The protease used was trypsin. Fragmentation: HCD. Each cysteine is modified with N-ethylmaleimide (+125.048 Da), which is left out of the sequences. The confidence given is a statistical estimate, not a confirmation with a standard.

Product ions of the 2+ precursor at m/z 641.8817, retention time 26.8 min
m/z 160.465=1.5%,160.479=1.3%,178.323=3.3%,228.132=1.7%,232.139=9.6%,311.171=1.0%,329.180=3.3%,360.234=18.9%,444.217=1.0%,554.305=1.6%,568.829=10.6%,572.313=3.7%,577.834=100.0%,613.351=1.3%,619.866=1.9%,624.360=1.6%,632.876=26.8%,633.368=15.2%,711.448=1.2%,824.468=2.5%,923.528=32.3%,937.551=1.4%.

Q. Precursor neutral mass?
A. A neutral mass of 1281.749 Da follows from (m/z − 1.00728) × 2.

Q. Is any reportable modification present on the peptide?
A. No modification to report.

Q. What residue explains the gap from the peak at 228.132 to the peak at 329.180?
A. Delta = 101.048; match: threonine (T) (residue mass 101.048).

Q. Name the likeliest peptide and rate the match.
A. INTLIRPDGRK
Chance of being right: 99%
Not ruled out: -

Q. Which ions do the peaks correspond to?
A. 228.13 -> b2, 311.17 -> b3-H2O, 329.18 -> b3, 360.23 -> y3, 554.31 -> y5-H2O, 568.83 -> b10^2, 572.31 -> y5, 632.88 -> parent-H2O^2, 633.37 -> parent-NH3^2, 711.45 -> b6, 824.47 -> y7-NH3, 923.53 -> b8, 937.55 -> y8-NH3